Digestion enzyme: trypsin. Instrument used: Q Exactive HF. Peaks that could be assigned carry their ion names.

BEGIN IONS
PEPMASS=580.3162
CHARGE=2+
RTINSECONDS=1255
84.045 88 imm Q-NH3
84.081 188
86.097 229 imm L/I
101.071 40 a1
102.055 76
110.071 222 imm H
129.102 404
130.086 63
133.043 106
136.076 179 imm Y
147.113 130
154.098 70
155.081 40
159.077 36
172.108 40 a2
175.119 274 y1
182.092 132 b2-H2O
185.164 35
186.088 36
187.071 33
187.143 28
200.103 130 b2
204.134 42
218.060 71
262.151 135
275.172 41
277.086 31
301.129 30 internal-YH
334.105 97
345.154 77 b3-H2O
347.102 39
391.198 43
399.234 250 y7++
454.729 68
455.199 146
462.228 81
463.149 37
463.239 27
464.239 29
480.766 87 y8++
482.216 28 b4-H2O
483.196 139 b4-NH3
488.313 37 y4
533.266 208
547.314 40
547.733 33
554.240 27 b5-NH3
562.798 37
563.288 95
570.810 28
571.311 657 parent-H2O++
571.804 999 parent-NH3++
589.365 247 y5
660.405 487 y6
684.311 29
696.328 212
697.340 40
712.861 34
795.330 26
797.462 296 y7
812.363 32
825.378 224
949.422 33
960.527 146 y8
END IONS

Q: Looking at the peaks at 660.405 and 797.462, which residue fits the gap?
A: The peaks are 137.057 apart, matching histidine (H) with residue mass 137.059.

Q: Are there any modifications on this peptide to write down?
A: No modifications to list.

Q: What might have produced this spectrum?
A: QAYHATTVIR - 0.99
Likely also present: DAM[+15.9949]EYAAESR [z=2] - 187.071 is b2, 262.151 is y2, 334.105 is b3, 462.228 is y4, 463.149 is b4, 533.266 is y5, 696.328 is y6, 825.378 is y7